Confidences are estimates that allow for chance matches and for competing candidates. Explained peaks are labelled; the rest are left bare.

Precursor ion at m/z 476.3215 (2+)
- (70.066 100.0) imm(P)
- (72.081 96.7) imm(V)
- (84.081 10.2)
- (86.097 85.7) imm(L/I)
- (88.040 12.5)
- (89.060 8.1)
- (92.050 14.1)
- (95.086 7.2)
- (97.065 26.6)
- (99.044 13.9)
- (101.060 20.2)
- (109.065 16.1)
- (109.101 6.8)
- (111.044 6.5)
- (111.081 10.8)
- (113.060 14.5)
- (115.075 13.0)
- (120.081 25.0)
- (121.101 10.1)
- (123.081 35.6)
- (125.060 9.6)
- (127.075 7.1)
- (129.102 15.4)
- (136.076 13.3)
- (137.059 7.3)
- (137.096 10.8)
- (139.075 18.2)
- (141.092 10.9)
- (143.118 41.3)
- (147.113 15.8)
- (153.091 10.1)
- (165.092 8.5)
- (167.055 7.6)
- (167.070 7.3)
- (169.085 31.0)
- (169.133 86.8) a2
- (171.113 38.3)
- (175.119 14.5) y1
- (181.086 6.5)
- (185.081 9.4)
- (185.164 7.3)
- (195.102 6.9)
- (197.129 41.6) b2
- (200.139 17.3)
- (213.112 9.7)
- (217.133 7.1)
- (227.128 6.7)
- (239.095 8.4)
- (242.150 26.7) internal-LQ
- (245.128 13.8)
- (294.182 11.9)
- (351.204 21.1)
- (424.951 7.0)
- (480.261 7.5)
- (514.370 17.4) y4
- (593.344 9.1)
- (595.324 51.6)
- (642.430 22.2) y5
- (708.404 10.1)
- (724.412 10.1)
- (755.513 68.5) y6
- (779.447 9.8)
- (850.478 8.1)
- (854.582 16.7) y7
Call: PVLQLILR (prob. 0.98)
Formula: C45H82N12O10 | Matched intensity: 44% | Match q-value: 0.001 | Measured neutral mass: 950.628 Da | Order not fixed by the main ion series: none

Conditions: Experimental condition: organism: bacterioplankton community (unclassified bacteria); material: seawater, 0.2-3 µm filter fraction (free-living bacteria); setting: coastal North Sea, 1 m depth, spring phytoplankton bloom; time: sampling day 7; time of day: 9 pm (late); fraction: gel slice 19. Peptides were generated by digestion with trypsin. Which instrument and fragmentation? Q Exactive and HCD.